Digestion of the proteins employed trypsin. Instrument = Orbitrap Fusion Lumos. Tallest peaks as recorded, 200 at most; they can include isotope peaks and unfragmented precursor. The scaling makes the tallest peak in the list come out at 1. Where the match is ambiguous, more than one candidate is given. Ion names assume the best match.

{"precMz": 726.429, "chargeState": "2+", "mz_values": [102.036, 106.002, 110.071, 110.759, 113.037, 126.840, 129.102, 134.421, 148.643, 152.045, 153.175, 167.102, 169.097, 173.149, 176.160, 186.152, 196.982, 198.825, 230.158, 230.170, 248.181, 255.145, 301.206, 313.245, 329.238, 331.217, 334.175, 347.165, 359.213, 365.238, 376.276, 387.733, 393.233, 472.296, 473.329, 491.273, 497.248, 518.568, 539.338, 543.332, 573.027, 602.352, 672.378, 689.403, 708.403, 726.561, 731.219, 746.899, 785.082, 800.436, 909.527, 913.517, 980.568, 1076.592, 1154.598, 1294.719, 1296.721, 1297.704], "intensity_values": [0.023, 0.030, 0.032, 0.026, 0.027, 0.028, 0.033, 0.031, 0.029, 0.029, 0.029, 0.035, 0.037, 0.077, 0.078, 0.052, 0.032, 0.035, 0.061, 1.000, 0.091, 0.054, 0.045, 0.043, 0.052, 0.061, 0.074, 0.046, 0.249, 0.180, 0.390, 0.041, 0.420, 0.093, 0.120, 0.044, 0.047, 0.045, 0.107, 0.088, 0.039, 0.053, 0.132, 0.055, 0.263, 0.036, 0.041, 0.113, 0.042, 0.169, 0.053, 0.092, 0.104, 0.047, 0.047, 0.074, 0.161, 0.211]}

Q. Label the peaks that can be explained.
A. 376.276 -> y1+ | 539.338 -> y2+ | 909.527 -> y5+ | 980.568 -> y6+ | 359.213 -> b1+ | 472.296 -> b2+ | 543.332 -> b3+ | 672.378 -> b4+ | 800.436 -> b5+ | 913.517 -> b6+ | 1076.592 -> b7+ | 331.217 -> a1+ | 230.170 -> tag ion

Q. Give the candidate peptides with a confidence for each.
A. (+229.16)-ELAEQLYK(+229.16)
Match confidence: very strong

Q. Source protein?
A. SET binding factor 1 (SBF1, A0A8C0RK47), residues 477 to 484.

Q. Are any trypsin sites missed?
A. None present.

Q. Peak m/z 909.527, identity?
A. Assignment for m/z 909.527: y5+, i.e. the last 5 residues (EQLYK), charge 1+.

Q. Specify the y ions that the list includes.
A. y1, y2, y5 and y6.